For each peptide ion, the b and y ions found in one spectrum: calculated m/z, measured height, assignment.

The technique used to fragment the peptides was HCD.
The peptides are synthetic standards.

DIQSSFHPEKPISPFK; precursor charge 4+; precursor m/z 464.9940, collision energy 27
147.113 20% [y1+],
229.118 40% [b2+],
344.705 52% [y6++],
357.177 4% [b3+],
391.234 20% [y3+],
408.753 4% [y7++],
442.912 4% [y11+++],
471.922 12% [y12+++],
478.266 24% [y4+],
500.933 68% [y13+++],
521.800 100% [y9++],
543.619 16% [y14+++],
581.314 4% [y15+++],
590.330 20% [y10++],
591.350 12% [y5+],
663.864 12% [y11++],
688.403 48% [y6+],
707.380 24% [y12++],
733.867 8% [b13++],
750.896 24% [y13++],
816.498 8% [y7+],
1042.593 12% [y9+]

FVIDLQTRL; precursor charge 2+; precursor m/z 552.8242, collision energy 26
247.144 47% [b2+],
288.203 2% [y2+],
315.700 1% [y5++],
360.228 4% [b3+],
389.251 5% [y3+],
429.756 8% [y7++],
475.255 6% [b4+],
479.290 1% [y8++],
487.277 2% [b8++],
517.309 13% [y4+],
588.339 1% [b5+],
630.393 17% [y5+],
745.420 46% [y6+],
858.504 100% [y7+],
957.573 5% [y8+]

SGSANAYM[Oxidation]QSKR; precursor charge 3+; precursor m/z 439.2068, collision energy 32
145.061 100% [b2+],
175.119 50% [y1+],
232.093 29% [b3+],
303.214 14% [y2+],
333.174 23% [y5++],
390.246 41% [y3+],
414.705 55% [y6++],
450.224 66% [y7++],
507.245 60% [y8++],
518.305 61% [y4+],
542.764 31% [y9++],
586.280 20% [y10++],
614.791 16% [y11++],
665.340 57% [y5+],
828.403 48% [y6+],
899.440 25% [y7+],
1013.483 10% [y8+]

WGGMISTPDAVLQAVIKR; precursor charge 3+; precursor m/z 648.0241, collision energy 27
175.119 6% [y1+],
244.108 19% [b2+],
293.705 2% [y5++],
301.130 27% [b3+],
303.214 4% [y2+],
357.735 4% [y6++],
414.277 14% [y7++],
416.298 8% [y3+],
432.170 17% [b4+],
463.811 3% [y8++],
499.329 6% [y9++],
515.366 11% [y4+],
545.254 12% [b5+],
586.404 22% [y5+],
605.369 63% [y11++],
655.893 30% [y12++],
699.409 100% [y13++],
714.462 32% [y6+],
755.951 69% [y14++],
821.471 14% [y15++],
827.546 26% [y7+],
849.982 43% [y16++],
878.493 59% [y17++],
926.615 6% [y8+],
997.652 3% [y9+],
1016.451 2% [b10+],
1112.679 3% [y10+],
1115.519 2% [b11+],
1209.731 22% [y11+],
1310.779 1% [y12+],
1397.811 4% [y13+]

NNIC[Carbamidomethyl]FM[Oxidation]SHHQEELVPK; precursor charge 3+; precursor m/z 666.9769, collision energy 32
147.113 12% [y1+],
229.093 47% [b2+],
244.166 100% [y2+],
342.177 13% [b3+],
343.234 7% [y3+],
456.318 2% [y4+],
490.264 2% [y8++],
558.793 1% [y9++],
585.361 1% [y5+],
602.309 2% [y10++],
649.276 1% [b5+],
675.827 5% [y11++],
707.785 3% [b11++],
749.361 7% [y12++],
772.306 8% [b12++],
828.848 4% [b13++],
829.377 20% [y13++],
842.462 2% [y7+],
885.919 5% [y14++],
979.521 3% [y8+],
1414.563 7% [b11+]

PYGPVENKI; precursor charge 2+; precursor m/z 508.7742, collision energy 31
132.102 17% [y1+],
260.197 16% [y2+],
261.123 54% [b2+],
318.145 46% [b3+],
350.205 10% [y6++],
374.240 29% [y3+],
503.282 20% [y4+],
514.266 24% [b5+],
602.351 4% [y5+],
643.309 25% [b6+],
699.404 31% [y6+],
756.425 100% [y7+],
885.446 11% [b8+],
919.488 65% [y8+]

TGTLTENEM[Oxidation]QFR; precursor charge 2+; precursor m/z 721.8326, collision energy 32
159.076 29% [b2+],
175.119 28% [y1+],
260.124 81% [b3+],
322.187 25% [y2+],
373.208 7% [b4+],
420.687 2% [y6++],
450.246 20% [y3+],
474.256 5% [b5+],
535.732 4% [y8++],
592.274 4% [y9++],
597.281 26% [y4+],
603.298 4% [b6+],
726.324 20% [y5+],
840.367 55% [y6+],
846.384 2% [b8+],
969.409 53% [y7+],
1070.457 100% [y8+],
1183.541 19% [y9+],
1284.589 2% [y10+],
1341.610 1% [y11+]

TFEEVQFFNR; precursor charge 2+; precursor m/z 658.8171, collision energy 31
175.119 8% [y1+],
249.123 57% [b2+],
289.162 12% [y2+],
378.166 20% [b3+],
436.230 22% [y3+],
507.209 17% [b4+],
583.299 45% [y4+],
606.277 3% [b5+],
711.357 72% [y5+],
810.426 53% [y6+],
939.468 56% [y7+],
1068.511 100% [y8+],
1215.579 2% [y9+]

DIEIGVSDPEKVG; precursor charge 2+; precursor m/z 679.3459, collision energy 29
175.108 14% [y2+],
229.118 58% [b2+],
303.203 11% [y3+],
358.161 100% [b3+],
432.245 1% [y4+],
471.245 14% [b4+],
500.769 3% [y10++],
528.266 20% [b5+],
529.298 44% [y5+],
565.290 1% [y11++],
627.335 14% [b6+],
644.325 9% [y6+],
714.367 6% [b7+],
731.357 29% [y7+],
829.394 4% [b8+],
830.425 13% [y8+],
887.447 83% [y9+],
1000.531 31% [y10+],
1055.489 6% [b10+],
1129.573 20% [y11+],
1183.584 2% [b11+]

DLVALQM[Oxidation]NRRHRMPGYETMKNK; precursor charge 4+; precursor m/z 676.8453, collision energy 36
147.113 76% [y1+],
229.118 100% [b2+],
261.156 86% [y2+],
311.173 3% [y5++],
328.187 24% [b3+],
389.251 7% [y3+],
399.224 12% [b4+],
512.308 4% [b5+],
520.291 4% [y4+],
546.621 3% [b13+++],
621.339 8% [y5+],
652.333 24% [b16+++],
677.834 61% [y11++],
695.347 8% [b17+++],
729.030 8% [b18+++],
746.363 5% [y12++],
750.381 15% [y6+],
769.386 4% [y18+++],
772.710 15% [b19+++],
787.402 15% [b7+],
793.065 19% [y19+++],
815.408 28% [b20+++],
819.427 4% [b13++],
826.088 16% [y20+++],
853.423 8% [b21+++],
1067.519 7% [y9+]

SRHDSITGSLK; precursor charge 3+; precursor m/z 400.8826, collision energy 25
147.113 15% [y1+],
191.103 7% [b3++],
244.140 6% [b2+],
248.617 38% [b4++],
253.153 9% [y5++],
260.197 7% [y2+],
292.133 65% [b5++],
309.695 2% [y6++],
347.229 6% [y3+],
348.675 13% [b6++],
381.199 10% [b3+],
399.199 9% [b7++],
404.250 31% [y4+],
427.709 7% [b8++],
471.225 8% [b9++],
479.254 1% [y9++],
496.226 12% [b4+],
505.298 100% [y5+],
527.767 1% [b10++],
583.258 50% [b5+],
618.382 19% [y6+],
696.342 13% [b6+],
705.414 14% [y7+],
820.441 3% [y8+],
854.411 2% [b8+],
941.444 4% [b9+]

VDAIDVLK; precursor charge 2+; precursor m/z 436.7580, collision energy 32
147.113 27% [y1+],
215.103 62% [b2+],
260.197 45% [y2+],
286.140 11% [b3+],
359.265 26% [y3+],
399.224 30% [b4+],
474.292 36% [y4+],
514.251 30% [b5+],
587.376 21% [y5+],
658.413 76% [y6+],
773.440 100% [y7+]

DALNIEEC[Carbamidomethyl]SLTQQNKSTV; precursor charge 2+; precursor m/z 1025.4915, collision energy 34
118.086 1% [y1+],
187.071 60% [b2+],
219.134 9% [y2+],
300.155 78% [b3+],
306.166 2% [y3+],
414.198 100% [b4+],
434.261 27% [y4+],
527.282 39% [b5+],
548.304 26% [y5+],
656.325 8% [b6+],
676.362 16% [y6+],
785.368 6% [b7+],
804.421 10% [y7+],
905.469 21% [y8+],
945.398 4% [b8+],
1018.553 5% [y9+],
1032.430 2% [b9+],
1105.585 8% [y10+],
1265.615 9% [y11+],
1394.658 7% [y12+],
1523.701 6% [y13+]

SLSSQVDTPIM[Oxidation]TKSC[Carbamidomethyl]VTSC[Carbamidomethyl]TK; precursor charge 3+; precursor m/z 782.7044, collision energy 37
147.113 29% [y1+],
201.123 100% [b2+],
248.160 24% [y2+],
288.155 25% [b3+],
408.191 23% [y3+],
495.223 33% [y4+],
596.271 43% [y5+],
659.794 25% [y11++],
695.339 14% [y6+],
716.336 14% [y12++],
764.862 73% [y13++],
815.386 26% [y14++],
855.370 17% [y7+],
872.899 16% [y15++],
922.434 22% [y16++],
942.402 65% [y8+],
1070.497 22% [y9+],
1073.495 4% [y19++],
1171.545 31% [y10+],
1528.717 6% [y13+]